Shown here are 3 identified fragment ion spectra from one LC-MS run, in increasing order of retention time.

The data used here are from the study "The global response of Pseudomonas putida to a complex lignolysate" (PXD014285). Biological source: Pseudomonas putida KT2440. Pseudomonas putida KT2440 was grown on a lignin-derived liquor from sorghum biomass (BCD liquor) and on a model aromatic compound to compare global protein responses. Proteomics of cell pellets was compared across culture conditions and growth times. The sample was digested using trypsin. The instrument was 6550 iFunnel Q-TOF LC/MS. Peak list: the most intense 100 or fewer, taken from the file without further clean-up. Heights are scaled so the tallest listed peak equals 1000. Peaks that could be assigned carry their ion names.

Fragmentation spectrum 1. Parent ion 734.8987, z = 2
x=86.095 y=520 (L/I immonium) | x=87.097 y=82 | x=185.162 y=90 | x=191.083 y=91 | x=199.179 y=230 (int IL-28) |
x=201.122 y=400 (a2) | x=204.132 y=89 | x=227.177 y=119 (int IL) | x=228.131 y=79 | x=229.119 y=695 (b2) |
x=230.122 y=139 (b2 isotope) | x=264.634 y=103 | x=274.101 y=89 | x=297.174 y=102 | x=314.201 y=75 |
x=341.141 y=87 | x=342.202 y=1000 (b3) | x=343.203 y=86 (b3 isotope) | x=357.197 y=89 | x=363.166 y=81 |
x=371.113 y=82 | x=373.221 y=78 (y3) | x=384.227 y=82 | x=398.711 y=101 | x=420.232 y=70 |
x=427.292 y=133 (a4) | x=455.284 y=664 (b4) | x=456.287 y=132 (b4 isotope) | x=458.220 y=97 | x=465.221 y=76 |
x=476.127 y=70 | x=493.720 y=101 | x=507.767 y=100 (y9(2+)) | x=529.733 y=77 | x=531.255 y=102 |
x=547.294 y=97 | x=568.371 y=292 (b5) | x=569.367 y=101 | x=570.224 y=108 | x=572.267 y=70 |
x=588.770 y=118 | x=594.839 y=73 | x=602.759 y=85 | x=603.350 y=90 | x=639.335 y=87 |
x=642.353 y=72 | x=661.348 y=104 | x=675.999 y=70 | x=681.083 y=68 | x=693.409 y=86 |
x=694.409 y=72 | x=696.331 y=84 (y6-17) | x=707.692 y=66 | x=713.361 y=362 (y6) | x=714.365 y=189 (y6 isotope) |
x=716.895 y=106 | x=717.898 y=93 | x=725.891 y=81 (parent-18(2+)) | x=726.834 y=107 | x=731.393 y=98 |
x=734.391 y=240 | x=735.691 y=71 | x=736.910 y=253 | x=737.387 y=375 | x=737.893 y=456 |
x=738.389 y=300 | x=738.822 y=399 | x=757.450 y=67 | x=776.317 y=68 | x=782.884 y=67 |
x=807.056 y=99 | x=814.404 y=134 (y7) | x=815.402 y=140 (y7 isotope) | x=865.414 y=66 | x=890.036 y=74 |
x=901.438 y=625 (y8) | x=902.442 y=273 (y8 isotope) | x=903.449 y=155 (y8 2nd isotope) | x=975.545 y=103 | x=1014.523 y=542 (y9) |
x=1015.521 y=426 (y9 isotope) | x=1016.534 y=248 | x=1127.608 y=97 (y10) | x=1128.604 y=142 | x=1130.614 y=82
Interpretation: DILIISTPQDTPR (near certain, 99%)
PTMs: none
Error: -7.1 ppm

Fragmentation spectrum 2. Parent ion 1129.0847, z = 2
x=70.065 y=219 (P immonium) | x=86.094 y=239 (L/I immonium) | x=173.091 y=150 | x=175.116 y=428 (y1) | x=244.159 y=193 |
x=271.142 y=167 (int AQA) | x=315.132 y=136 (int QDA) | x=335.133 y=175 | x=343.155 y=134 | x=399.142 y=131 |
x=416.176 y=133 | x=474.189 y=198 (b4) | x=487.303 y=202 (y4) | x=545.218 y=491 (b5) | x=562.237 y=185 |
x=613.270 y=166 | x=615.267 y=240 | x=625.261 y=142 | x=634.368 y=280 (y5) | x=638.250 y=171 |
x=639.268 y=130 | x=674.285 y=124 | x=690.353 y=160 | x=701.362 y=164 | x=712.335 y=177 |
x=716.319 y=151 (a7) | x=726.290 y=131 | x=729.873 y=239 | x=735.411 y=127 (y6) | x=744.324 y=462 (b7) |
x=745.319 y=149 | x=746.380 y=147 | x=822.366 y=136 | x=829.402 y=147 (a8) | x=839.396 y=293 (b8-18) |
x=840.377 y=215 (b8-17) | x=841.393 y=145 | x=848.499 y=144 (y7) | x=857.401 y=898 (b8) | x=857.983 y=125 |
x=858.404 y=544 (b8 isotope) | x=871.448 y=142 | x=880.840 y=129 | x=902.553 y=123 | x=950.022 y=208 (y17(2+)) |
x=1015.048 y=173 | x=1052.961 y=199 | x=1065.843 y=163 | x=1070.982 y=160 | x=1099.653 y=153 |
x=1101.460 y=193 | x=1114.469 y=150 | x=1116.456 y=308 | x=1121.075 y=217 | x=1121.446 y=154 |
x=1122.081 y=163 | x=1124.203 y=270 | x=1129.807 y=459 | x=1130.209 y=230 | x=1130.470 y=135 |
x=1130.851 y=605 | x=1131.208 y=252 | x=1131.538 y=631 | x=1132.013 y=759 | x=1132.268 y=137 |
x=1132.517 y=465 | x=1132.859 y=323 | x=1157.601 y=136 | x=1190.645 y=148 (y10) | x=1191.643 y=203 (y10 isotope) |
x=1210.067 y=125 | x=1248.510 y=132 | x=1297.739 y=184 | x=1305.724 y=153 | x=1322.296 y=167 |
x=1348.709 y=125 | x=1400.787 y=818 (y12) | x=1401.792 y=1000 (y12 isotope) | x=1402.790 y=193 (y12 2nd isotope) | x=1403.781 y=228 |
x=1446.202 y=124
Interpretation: TEQDAQALPLNEVLTFLQAR (near certain, 99%)
PTMs: none
Error: -8.9 ppm

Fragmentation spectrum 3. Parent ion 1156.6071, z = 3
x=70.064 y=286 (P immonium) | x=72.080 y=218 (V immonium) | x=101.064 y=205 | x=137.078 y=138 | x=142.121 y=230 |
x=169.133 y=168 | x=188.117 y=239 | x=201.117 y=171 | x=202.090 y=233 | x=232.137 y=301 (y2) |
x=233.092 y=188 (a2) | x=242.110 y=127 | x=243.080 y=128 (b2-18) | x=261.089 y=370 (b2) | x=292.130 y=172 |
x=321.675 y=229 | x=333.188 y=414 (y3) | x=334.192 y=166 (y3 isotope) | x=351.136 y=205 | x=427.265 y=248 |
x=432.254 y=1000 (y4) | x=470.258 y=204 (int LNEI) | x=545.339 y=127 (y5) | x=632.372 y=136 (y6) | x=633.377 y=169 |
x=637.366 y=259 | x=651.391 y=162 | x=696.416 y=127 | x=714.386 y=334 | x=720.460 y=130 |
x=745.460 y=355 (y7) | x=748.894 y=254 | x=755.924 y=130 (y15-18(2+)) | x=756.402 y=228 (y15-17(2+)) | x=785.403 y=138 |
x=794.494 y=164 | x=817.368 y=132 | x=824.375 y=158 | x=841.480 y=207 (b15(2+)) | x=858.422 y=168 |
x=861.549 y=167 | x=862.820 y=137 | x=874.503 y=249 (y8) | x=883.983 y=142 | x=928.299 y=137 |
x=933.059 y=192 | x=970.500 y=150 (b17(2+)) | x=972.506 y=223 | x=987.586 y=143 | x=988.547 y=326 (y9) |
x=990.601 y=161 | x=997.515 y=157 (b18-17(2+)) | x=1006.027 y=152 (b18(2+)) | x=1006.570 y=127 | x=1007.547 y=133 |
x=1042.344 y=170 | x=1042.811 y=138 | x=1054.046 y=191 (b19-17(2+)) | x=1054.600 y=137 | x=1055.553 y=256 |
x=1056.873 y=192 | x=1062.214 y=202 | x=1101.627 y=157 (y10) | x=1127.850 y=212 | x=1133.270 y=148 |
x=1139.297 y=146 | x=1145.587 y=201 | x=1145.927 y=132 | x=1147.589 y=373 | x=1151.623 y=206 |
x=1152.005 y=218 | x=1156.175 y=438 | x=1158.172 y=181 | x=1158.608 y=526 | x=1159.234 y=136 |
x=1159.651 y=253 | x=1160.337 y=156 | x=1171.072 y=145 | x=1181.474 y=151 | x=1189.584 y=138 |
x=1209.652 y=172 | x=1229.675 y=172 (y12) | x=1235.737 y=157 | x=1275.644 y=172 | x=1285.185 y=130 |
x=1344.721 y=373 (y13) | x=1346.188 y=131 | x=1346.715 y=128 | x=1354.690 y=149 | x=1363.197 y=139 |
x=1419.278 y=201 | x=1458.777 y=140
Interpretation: EMLPVVNKPLIQYGVEEALDAGLNEISIVTGR (very likely, 90%)
PTMs: none
Error: -11.1 ppm